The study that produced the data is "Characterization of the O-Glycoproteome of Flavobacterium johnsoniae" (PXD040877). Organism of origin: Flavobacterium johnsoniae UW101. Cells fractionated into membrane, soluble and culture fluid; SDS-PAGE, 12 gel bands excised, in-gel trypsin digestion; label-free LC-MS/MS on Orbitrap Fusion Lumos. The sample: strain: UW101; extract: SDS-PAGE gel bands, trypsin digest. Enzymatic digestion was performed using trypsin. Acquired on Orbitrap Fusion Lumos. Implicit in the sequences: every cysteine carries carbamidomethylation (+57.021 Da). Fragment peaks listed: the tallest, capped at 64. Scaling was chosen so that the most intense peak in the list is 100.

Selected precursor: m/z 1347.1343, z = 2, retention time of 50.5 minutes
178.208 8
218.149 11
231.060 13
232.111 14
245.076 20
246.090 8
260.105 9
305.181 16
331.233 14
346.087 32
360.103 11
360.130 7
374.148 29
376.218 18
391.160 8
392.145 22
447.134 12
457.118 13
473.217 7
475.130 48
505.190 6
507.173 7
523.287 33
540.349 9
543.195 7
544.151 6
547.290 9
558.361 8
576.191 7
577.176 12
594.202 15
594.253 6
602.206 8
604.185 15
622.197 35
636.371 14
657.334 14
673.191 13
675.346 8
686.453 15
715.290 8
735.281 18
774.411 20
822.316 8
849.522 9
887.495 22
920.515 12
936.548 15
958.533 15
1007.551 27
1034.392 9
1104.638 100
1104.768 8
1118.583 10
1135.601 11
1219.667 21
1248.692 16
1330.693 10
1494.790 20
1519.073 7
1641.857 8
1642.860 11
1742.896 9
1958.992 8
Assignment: DDDEFLSETFFQDPASYKQVLAK (high)
Modifications: none
Chemical formula: C122H177N27O42
Calculated monoisotopic mass: 2692.2544 Da
Error: -0.1 ppm
Cleavages seen: 17 of 22
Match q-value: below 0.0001
Protein: RagB/SusD domain protein (Fjoh_1406, A5FK32)
Taxon: Flavobacterium johnsoniae
Peak assignments: {"218.149": "y2", "231.060": "b2", "245.076": "DE internal", "331.233": "y3", "346.087": "b3", "360.103": "DDE internal", "391.160": "FQD internal", "392.145": "DEF internal", "447.134": "a4", "457.118": "b4-H2O", "475.130": "b4", "507.173": "DDEF internal", "547.290": "PASYK internal", "558.361": "y5", "594.202": "a5", "604.185": "b5-H2O", "622.197": "b5", "675.346": "PASYKQ internal", "686.453": "y6", "735.281": "b6", "822.316": "b7", "849.522": "y7", "936.548": "y8", "1034.392": "b9-H2O", "1104.638": "y10", "1219.667": "y11", "1330.693": "y12-NH3", "1494.790": "y13", "1641.857": "y14", "1642.860": "y14+i", "1742.896": "y15", "1958.992": "y17"}